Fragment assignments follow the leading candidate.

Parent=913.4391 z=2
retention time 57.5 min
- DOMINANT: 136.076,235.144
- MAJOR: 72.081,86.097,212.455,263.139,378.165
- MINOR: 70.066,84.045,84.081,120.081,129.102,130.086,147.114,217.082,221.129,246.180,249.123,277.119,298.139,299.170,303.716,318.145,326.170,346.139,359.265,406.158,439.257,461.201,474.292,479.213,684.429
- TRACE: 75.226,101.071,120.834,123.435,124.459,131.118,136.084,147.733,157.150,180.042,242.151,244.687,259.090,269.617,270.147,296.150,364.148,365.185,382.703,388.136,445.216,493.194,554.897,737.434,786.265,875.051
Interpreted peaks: 147.114 y1, 246.180 y2, 359.265 y3, 474.292 y4, 684.429 y6, 263.139 b2, 378.165 b3, 479.213 b4, 129.102 y1-H2O, 130.086 y1-NH3, 461.201 b4-H2O, 235.144 a2, 217.082 internal-DT, 221.129 internal-TF-CO, 249.123 internal-TF, 259.090 internal-EE, 277.119 internal-FE, 326.170 internal-PID, 346.139 internal-DTF-H2O, 364.148 internal-DTF, 388.136 internal-EEE, 406.158 internal-FEE, 439.257 internal-PIDL, 493.194 internal-DTFE, 70.066 imm. P, 72.081 imm. V, 84.045 imm. E-H2O, 84.081 imm. K-NH3, 86.097 imm. L/I, 120.081 imm. F, 136.076 imm. Y
Putative peptide: YVDTFEEEEPIDLVK, probability 0.99
PTMs: none; Calculated monoisotopic mass: 1824.8669 Da; Bond coverage: 8 of 14; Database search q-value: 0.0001; Protein: site-specific DNA-methyltransferase (adenine-specific) (R53137_KAKDMLNK_01137, A0ABN9YXN4); Taxon: Fructobacillus tropaeoli

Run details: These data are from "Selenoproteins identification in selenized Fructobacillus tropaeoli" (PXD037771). The sample is from Fructobacillus tropaeoli. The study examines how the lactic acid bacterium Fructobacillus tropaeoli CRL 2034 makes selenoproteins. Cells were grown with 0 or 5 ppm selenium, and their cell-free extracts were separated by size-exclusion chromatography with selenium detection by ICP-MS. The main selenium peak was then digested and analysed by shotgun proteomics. The sample: strain: CRL 2034; material: cell-free extract; medium: MRSf; time: 24 h growth; extract: size-exclusion chromatography selenium peak fraction, trypsin digest. Protein cleavage by trypsin. The fragmentation method was HCD, and the measurements were made on Q Exactive HF.